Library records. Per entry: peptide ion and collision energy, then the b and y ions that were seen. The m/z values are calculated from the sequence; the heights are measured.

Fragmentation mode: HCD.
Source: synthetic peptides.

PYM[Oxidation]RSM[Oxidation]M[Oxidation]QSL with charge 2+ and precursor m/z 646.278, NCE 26
132.102 3 y1
219.134 19 y2
261.123 22 b2
347.193 8 y3
408.159 8 b3
473.185 11 b7++
494.228 9 y4
537.214 89 b8++
564.260 13 b4
580.730 100 b9++
597.751 8 y9++
651.292 5 b5
798.327 13 b6
884.396 11 y7
945.363 19 b7
1031.432 33 y8
1073.421 11 b8
1194.495 18 y9

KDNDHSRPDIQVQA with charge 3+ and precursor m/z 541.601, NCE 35
218.114 10 y2
244.129 2 b2
305.633 1 b5++
317.182 4 y3
358.172 1 b3
473.199 9 b4
533.239 41 b9++
589.781 39 b10++
610.258 3 b5
653.810 100 b11++
703.345 23 b12++
767.374 3 b13++
853.391 2 b7
1065.471 2 b9
1178.555 2 b10
1306.613 1 b11

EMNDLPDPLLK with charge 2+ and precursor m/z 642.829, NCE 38
147.113 10 y1
260.197 23 y2
261.090 7 b2
341.710 3 y6++
373.281 5 y3
375.133 1 b3
398.252 1 y7++
470.334 100 y4
490.160 3 b4
585.361 5 y5
603.244 1 b5
682.413 47 y6
795.497 9 y7
910.524 5 y8
1024.567 5 y9

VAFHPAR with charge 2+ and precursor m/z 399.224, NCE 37
171.113 12 b2
175.119 100 y1
240.638 19 y4++
343.209 88 y3
480.268 27 y4
627.336 16 y5
698.373 15 y6

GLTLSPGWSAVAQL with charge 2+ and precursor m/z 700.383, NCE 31
132.102 47 y1
171.113 57 b2
260.160 97 y2
331.198 53 y3
899.462 27 b9
970.499 100 b10
1069.568 58 b11
1140.605 23 b12

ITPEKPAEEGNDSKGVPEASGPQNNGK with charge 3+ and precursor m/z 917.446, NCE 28
147.113 1 y1
204.134 4 y2
215.139 25 b2
318.177 3 y3
432.220 4 y4
441.234 3 b4
549.762 25 y11++
569.329 4 b5
657.331 6 y6
691.855 3 y14++
714.353 9 y7
735.371 15 y15++
748.865 2 b14++
777.376 10 b15++
801.385 10 y8
826.910 38 b16++
872.422 8 y9
878.416 3 y18++
939.958 3 b18++
942.938 4 y19++
975.476 3 b19++
995.504 2 b9
1001.465 3 y10
1042.978 3 y21++
1091.504 75 y22++
1098.517 100 y11
1155.552 10 y23++
1197.586 2 y12
1220.073 3 y24++
1254.607 11 y13
1268.599 35 y25++
1281.596 6 b12
1469.734 3 y15
1652.813 2 b16

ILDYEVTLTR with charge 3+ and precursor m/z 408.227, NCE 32
175.119 52 y1
227.175 21 b2
276.167 13 y2
342.202 52 b3
389.251 49 y3
490.298 100 y4
505.266 6 b4
589.367 19 y5
634.308 11 b5
718.409 40 y6